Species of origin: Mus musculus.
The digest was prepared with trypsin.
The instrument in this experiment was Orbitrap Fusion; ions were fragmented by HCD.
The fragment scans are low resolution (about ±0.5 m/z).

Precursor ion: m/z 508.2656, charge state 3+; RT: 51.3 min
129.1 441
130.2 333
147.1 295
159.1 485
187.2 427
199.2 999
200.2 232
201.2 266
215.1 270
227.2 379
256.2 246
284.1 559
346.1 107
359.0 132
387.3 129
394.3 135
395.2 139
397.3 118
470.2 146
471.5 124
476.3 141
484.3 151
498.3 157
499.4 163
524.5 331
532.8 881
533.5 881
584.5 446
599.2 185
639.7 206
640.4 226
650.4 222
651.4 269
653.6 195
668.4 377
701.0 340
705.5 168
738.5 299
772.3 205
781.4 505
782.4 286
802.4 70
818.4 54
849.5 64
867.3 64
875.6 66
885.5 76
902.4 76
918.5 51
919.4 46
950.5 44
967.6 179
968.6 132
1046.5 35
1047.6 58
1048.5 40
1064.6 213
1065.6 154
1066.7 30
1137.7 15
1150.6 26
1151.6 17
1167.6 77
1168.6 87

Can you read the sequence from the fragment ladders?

The precursor at m/z 508.2656 with charge 3+ has a neutral mass of 1521.775 Da.

Start at 19.018 (water plus a proton) and follow the y series from the C-terminus:
y1 147.1: +128.1 = K/Q
y2 284.1: +137.0 = H
y? 668.4: +384.3 = residues left unassigned
y? 781.4: +113.0 = L/I
y? 967.6: +186.2 = W
y? 1064.6: +97.0 = P
y? 1167.6: +103.0 = C
Difference between MH+ and the last y ion: 355.2 = residues left unassigned

Partial sequence: [355.2 Da]CPWL[384.3 Da]H(K/Q). L stands for leucine or isoleucine, which have the same mass.

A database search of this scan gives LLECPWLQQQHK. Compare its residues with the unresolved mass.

355.2: LLE, 355.211 by calculation
384.3: QQQ, 384.176 by calculation
Whole peptide: calculated 1521.776 Da, measured 1521.775.

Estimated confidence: 0.99
Explained peaks: 147.1 = y1+, 284.1 = y2+, 668.4 = y5+, 781.4 = y6+, 967.6 = y7+, 484.3 = y7++, 1064.6 = y8+, 532.8 = y8++, 1167.6 = y9+, 584.5 = y9++, 705.5 = y11++, 227.2 = b2+, 129.1 = y1-H2O+, 394.3 = y3-H2O+, 395.2 = y3-NH3+, 650.4 = y5-H2O+, 651.4 = y5-NH3+, 950.5 = y7-NH3+, 1047.6 = y8-NH3+, 1150.6 = y9-NH3+, 199.2 = a2+, 159.1 = immonium W, 782.4 = y6+ 13C, 968.6 = y7+ 13C, 1048.5 = y8-NH3+ 13C, 1065.6 = y8+ 13C, 1151.6 = y9-NH3+ 13C